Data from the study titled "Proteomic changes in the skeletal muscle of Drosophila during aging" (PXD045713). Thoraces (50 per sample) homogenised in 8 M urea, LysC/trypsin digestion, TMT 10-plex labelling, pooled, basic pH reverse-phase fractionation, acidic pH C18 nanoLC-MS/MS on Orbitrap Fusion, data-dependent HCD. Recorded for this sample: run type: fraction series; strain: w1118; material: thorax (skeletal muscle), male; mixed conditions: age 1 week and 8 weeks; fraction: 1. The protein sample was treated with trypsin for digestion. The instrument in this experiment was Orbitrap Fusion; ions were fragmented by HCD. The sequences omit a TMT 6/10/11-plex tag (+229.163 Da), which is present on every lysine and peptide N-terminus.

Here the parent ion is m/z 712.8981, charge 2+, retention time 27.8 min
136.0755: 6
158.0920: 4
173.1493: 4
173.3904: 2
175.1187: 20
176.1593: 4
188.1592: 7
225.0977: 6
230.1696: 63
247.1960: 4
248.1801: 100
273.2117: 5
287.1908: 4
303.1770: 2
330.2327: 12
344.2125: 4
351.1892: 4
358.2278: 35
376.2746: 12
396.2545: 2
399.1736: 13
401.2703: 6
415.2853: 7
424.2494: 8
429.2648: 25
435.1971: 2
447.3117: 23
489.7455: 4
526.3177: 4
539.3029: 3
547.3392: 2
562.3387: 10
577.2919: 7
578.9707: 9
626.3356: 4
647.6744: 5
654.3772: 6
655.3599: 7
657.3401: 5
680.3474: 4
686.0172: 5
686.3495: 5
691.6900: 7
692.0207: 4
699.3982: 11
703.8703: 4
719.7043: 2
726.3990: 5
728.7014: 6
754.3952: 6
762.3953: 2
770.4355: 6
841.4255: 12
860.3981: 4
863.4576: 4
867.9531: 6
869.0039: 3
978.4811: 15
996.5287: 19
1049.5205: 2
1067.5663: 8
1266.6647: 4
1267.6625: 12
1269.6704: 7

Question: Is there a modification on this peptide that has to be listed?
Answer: None to report.

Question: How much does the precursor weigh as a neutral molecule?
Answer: 1423.782 Da, obtained as 2 × (m/z − 1.00728).

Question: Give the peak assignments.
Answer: 376.27 y1, 447.31 y2, 562.34 y3, 699.40 y4, 770.44 y5, 996.53 y7, 1067.57 y8, 358.23 b1, 429.26 b2, 526.32 b3, 655.36 b4, 726.40 b5, 863.46 b6, 978.48 b7, 489.75 b7^2, 1049.52 b8, 330.23 a1, 401.27 a2, 435.20 internal-PEAH, 230.17 cleaved tag

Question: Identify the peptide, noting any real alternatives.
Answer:
1. QAPEAHDAK (confidence 99%)